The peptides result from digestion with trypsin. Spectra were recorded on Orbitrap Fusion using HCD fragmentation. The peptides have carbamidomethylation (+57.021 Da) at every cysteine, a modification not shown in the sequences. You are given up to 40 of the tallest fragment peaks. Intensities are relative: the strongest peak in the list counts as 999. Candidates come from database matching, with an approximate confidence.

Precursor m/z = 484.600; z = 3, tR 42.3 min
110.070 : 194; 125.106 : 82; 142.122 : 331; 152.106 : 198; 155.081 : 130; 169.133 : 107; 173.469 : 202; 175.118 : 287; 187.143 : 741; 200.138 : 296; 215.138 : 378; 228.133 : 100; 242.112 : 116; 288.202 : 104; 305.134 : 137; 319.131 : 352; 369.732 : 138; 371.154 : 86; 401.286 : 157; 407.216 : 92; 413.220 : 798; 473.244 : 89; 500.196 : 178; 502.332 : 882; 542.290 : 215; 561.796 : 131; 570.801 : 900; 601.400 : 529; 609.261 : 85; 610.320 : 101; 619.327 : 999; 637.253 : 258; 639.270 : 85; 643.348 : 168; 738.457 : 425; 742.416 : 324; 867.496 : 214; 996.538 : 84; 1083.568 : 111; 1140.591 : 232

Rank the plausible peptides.
LTPGSEEHVTIIR - 0.99

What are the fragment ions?
* 175.118 = y1
* 288.202 = y2
* 401.286 = y3
* 502.332 = y4
* 601.400 = y5
* 738.457 = y6
* 369.732 = y6(2+)
* 867.496 = y7
* 996.538 = y8
* 1083.568 = y9
* 542.290 = y9(2+)
* 1140.591 = y10
* 570.801 = y10(2+)
* 619.327 = y11(2+)
* 413.220 = y11(3+)
* 215.138 = b2
* 561.796 = y10-18(2+)
* 610.320 = y11-18(2+)
* 187.143 = a2
* 155.081 = internal PG
* 242.112 = internal PGS
* 371.154 = internal PGSE
* 500.196 = internal PGSEE
* 637.253 = internal PGSEEH
* 110.070 = imm H